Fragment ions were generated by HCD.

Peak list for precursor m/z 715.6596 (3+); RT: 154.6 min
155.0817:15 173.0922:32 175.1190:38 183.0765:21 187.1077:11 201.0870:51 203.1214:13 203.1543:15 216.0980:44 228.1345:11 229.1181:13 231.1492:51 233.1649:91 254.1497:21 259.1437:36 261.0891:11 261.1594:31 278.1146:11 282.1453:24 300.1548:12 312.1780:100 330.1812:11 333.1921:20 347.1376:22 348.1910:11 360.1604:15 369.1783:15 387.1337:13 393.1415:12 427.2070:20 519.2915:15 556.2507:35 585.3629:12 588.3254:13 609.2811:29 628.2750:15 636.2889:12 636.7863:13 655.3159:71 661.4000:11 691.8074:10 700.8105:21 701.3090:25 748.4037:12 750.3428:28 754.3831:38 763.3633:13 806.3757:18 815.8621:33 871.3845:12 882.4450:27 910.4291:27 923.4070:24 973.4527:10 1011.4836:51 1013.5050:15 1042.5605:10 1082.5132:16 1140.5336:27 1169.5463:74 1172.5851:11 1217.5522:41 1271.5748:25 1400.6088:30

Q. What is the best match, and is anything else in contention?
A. EAVSQMVEMEEQVVEDHR
Est. probability: 0.99

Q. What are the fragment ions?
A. a2 (173.0922); y1 (175.1190); b2-H2O (183.0765); int(VS) (187.1077); b2 (201.0870); int(SQ) (216.0980); int(QV) (228.1345); int(VE) (229.1181); int(EM) (261.0891); b3-H2O (282.1453); b3 (300.1548); y2 (312.1780); int(SQM) (347.1376); int(MVE) (360.1604); b4-H2O (369.1783); y3 (427.2070); y4 (556.2507); b6-H2O (628.2750); y10++ (636.2889); y10++ iso1 (636.7863); y5 (655.3159); y11-H2O++ (691.8074); y11++ (700.8105); y11++ iso1 (701.3090); y12++ (750.3428); y6 (754.3831); y13++ (815.8621); y14-NH3++ (871.3845); y7 (882.4450); y15++ (923.4070); y8 (1011.4836); y9 (1140.5336); y10 (1271.5748); y11 (1400.6088)

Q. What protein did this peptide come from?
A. Kinesin-like protein KIF2A (KIF2A, O00139), residues 612 to 629.

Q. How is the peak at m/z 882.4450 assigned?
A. You are looking at y7 at m/z 882.4450, which corresponds to the last 7 residues (QVVEDHR), charge 1+.